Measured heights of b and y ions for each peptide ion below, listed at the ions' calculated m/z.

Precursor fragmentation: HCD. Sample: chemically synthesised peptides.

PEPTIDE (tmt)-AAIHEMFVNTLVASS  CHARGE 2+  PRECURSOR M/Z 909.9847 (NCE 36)
193.082 3 y2
301.207 2 b1
372.244 10 b2
485.328 21 b3
515.273 100 b7^2+
564.807 37 b8^2+
621.829 31 b9^2+
672.353 14 b10^2+
728.895 1 b11^2+
751.430 18 b5
882.471 11 b6
1029.539 8 b7
1128.607 4 b8
1242.650 1 b9

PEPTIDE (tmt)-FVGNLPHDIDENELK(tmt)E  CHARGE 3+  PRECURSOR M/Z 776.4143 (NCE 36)
377.239 13 b1
476.307 11 b2
497.787 21 b7^2+
505.318 28 y2
533.328 11 b3
555.301 71 b8^2+
611.843 8 b9^2+
618.402 23 y3
647.371 100 b4
669.356 22 b10^2+
733.878 6 b11^2+
735.867 5 y10^2+
747.445 11 y4
760.456 84 b5
784.394 6 y11^2+
790.899 4 b12^2+
855.420 4 b13^2+
857.508 1 b6
861.488 13 y5
990.531 11 y6
994.567 1 b7
1105.557 15 y7
1109.594 1 b8
1218.641 7 y8
1333.668 6 y9
1470.727 1 y10

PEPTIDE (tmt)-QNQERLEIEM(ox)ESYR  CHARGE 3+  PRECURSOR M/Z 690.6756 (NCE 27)
175.119 50 y1
425.214 100 y3
443.241 50 b5^2+
564.304 100 b7^2+
823.406 50 b11^2+

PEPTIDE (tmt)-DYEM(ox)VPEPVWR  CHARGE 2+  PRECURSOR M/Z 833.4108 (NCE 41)
175.119 64 y1
345.197 86 b1
361.198 18 y2
460.267 4 y3
508.260 34 b2
557.319 100 y4
637.303 94 b3
686.362 2 y5
783.415 31 y6
882.483 13 y7
883.407 6 b5
1109.502 2 b7

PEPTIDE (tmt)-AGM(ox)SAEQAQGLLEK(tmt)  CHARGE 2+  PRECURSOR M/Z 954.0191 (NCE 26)
301.207 29 b1
358.229 10 b2
376.276 100 y1
505.318 48 y2
592.296 13 b4
618.402 46 y3
663.333 17 b5
731.486 10 y4
788.508 56 y5
792.376 39 b6
916.567 40 y6
920.435 27 b7
987.604 39 y7
991.472 27 b8
1115.662 41 y8
1119.530 30 b9
1176.552 10 b10
1244.705 25 y9
1289.636 26 b11
1315.742 21 y10
1402.720 34 b12
1531.762 38 b13
1549.809 7 y12
1606.831 10 y13

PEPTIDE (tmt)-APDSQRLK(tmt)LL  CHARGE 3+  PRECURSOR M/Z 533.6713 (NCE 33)
245.186 3 y2
301.207 18 b1
442.743 6 b6^2+
500.347 2 y6^2+
513.287 69 b3
543.863 100 y7^2+
600.319 4 b4
602.444 6 y3
649.903 10 y9^2+
715.528 5 y4
728.378 1 b5

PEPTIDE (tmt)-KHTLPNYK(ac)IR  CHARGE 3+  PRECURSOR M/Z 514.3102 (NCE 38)
175.119 13 y1
248.166 94 b2^2+
288.203 4 y2
298.690 100 b3^2+
355.232 1 b4^2+
416.737 17 y6^2+
458.309 5 y3
495.324 24 b2
596.372 5 b3
621.372 11 y4
709.456 3 b4
735.415 17 y5
832.468 94 y6
945.552 9 y7
1046.599 5 y8

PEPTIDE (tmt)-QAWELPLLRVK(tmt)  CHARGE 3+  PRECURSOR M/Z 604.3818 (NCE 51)
316.226 1 y3^2+
358.229 90 b1
372.768 2 y4^2+
376.276 57 y1
429.266 95 b2
475.344 38 y2
477.837 7 y6^2+
534.379 10 y7^2+
615.345 52 b3
631.445 4 y3
744.388 100 b4
744.529 4 y4
857.472 24 b5
954.666 19 y6
1067.750 6 y7
1196.793 6 y8
1382.872 1 y9
1453.909 3 y10

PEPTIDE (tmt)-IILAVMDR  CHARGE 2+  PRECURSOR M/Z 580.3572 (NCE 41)
175.119 100 y1
290.146 6 y2
343.254 44 b1
421.186 5 y3
456.338 37 b2
520.255 5 y4
569.422 42 b3
591.292 11 y5
640.460 63 b4
704.376 16 y6
739.528 20 b5
817.460 29 y7
870.568 2 b6
985.595 8 b7

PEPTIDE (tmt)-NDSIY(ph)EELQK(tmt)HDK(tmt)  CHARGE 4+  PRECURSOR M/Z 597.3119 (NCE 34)
314.684 38 y3^2+
329.211 16 y4^3+
344.213 6 b1
371.898 20 y5^3+
376.276 49 y1
409.592 58 y6^3+
452.606 24 y7^3+
459.240 38 b2
491.303 44 y2
493.313 79 y4^2+
495.621 12 y8^3+
546.272 69 b3
557.343 98 y5^2+
576.630 23 y9^3+
613.885 69 y6^2+
628.362 47 y3
632.648 11 b11^3+
643.336 14 y11^3+
659.356 100 b4
670.991 14 b12^3+
678.406 33 y7^2+
681.678 3 y12^3+
742.927 32 y8^2+
864.442 21 y9^2+
879.939 11 b10^2+
902.386 19 b5
1031.428 14 b6
1160.471 19 b7
1273.555 4 b8

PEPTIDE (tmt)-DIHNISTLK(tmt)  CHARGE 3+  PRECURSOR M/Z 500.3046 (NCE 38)
298.174 65 b3^2+
345.197 22 b1
355.195 100 b4^2+
376.276 31 y1
411.737 6 b5^2+
455.253 4 b6^2+
458.281 44 b2
489.360 22 y2
590.407 24 y3
595.340 27 b3
677.440 50 y4
709.383 7 b4
790.524 8 y5
904.567 2 y6

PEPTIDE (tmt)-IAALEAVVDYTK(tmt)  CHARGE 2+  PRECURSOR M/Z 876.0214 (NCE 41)
343.254 90 b1
376.276 52 y1
414.291 98 b2
477.323 34 y2
485.328 100 b3
598.413 41 b4
640.387 57 y3
727.455 60 b5
755.414 20 y4
798.492 47 b6
854.482 16 y5
897.561 19 b7
953.551 7 y6
996.629 5 b8
1024.588 8 y7
1111.656 11 b9
1153.630 6 y8
1266.714 3 y9
1337.751 3 y10
1408.788 4 y11